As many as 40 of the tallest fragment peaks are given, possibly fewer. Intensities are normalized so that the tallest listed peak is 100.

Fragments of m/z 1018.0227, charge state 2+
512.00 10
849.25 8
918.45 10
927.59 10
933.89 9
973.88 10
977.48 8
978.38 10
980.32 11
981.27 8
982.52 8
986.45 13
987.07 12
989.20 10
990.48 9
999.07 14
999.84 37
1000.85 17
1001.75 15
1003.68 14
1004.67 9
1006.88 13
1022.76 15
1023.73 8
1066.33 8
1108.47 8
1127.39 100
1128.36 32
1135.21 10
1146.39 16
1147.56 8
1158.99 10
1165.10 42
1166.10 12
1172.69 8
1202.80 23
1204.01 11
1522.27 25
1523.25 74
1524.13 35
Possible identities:
* YEGGAAGEAATATLALGVGDLK (weak)
What each peak is: 849.25 (a10), 978.38 (b11), 1158.99 (y12)

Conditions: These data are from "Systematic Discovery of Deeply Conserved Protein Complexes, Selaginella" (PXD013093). Sample source (organism): Selaginella moellendorffii. Experimental condition: run type: fraction series; material: green tissue; extract: native protein extract, size exclusion chromatography; fraction: SEC fraction 06. Protein cleavage by trypsin. The mass spectrometer was Orbitrap Fusion Lumos. Fragments were measured at unit resolution, so match them within 0.5 m/z.